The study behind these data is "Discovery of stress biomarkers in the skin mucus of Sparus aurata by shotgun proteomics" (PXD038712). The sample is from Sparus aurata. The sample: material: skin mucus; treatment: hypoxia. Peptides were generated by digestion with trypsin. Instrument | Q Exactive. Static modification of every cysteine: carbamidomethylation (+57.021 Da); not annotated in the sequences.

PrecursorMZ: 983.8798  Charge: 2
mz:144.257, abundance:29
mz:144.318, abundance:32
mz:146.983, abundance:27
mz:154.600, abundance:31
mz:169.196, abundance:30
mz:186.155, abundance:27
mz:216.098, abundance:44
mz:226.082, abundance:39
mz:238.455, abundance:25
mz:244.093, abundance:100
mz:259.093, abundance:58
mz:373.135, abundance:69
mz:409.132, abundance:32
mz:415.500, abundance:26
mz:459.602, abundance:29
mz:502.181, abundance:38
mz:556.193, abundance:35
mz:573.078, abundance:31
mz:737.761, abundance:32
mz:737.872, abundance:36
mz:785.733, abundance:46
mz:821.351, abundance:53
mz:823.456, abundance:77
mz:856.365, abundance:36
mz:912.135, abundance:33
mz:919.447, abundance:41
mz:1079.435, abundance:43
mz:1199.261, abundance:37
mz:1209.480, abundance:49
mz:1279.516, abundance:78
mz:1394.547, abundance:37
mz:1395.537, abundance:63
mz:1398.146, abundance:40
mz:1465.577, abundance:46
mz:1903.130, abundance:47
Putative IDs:
  NEEEADAEEEEESDDVK (90%)
Mods: none; Molecular formula: C76H115N19O42; Calculated monoisotopic mass: 1965.7447 Da; Mass error: +0.2 ppm; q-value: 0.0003; Protein: peptidylprolyl isomerase (FKBP15, A0A671YV90); Residues: 1062-1078; Measured neutral mass: 1965.745 Da; Order not fixed by the main ion series: N1-E2, A7-E8, E11-K17
Ion assignments: a2 = 216.098, b2-H2O = 226.082, b2 = 244.093, b3 = 373.135, b4 = 502.181, b5-NH3 = 556.193, y7 = 821.351, y9 = 1079.435, y11 = 1279.516, y12 = 1394.547, y13 = 1465.577